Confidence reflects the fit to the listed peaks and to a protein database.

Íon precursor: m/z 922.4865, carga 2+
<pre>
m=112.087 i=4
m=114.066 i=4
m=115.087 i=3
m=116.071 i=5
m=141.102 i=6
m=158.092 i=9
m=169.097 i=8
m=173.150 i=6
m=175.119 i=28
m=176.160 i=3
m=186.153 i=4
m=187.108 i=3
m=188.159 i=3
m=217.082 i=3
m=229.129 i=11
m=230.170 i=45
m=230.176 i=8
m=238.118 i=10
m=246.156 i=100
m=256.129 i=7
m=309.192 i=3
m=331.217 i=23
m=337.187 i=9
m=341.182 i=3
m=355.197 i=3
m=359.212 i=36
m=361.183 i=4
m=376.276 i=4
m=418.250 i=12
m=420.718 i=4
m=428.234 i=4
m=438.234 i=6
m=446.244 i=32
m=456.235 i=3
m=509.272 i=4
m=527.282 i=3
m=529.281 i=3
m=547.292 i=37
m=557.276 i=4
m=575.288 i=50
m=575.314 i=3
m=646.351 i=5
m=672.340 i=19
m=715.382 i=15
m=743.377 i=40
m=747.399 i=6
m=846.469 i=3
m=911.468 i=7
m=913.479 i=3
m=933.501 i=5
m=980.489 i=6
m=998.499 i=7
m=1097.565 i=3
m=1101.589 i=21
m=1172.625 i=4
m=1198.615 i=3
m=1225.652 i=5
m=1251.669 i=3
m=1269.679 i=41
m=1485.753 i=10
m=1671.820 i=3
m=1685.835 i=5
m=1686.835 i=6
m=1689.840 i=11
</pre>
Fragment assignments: 175.12 y1 | 246.16 y2 | 361.18 y3 | 575.31 y5 | 646.35 y6 | 747.40 y7 | 846.47 y8 | 933.50 y9 | 1101.59 y11 | 1172.63 y12 | 1269.68 y13 | 1485.75 y15 | 359.21 b1 | 446.24 b2 | 575.29 b3 | 672.34 b4 | 743.38 b5 | 911.47 b7 | 998.50 b8 | 1097.57 b9 | 1198.62 b10 | 158.09 y1-NH3 | 229.13 y2-NH3 | 1251.67 y13-H2O | 428.23 b2-H2O | 557.28 b3-H2O | 980.49 b8-H2O | 331.22 a1 | 418.25 a2 | 547.29 a3 | 715.38 a5 | 913.48 p-H2O 2+ | 141.10 internal-PA-CO | 169.10 internal-PA | 187.11 internal-SV | 217.08 internal-SE | 238.12 internal-PAS-H2O | 256.13 internal-PAS | 337.19 internal-PAPA | 355.20 internal-PASV | 527.28 internal-PASVTA | 112.09 imm(R-NH3) | 230.17 intact tag
Assignment: (tmt)-ESEPAPASVTALTDAR, probability 0.99
PTMs: a TMT 6/10/11-plex tag on the N-terminus; Calculated mass: 1842.9526 Da; Mass error: +3.2 ppm; Share of listed intensity explained: 87%; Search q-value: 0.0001; Source protein: Heat shock factor protein 1 (HSF1, Q00613); Protein's organism: Homo sapiens; Order taken from the database: P6-A7, L12-T13

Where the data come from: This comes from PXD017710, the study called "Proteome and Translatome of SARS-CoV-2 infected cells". Taxonomy: Homo sapiens. Sample details: run type: fraction series; material: cells; fraction: 1. Enzyme used for proteolysis: trypsin. MS instrument: Q Exactive HF | fragmentation: HCD.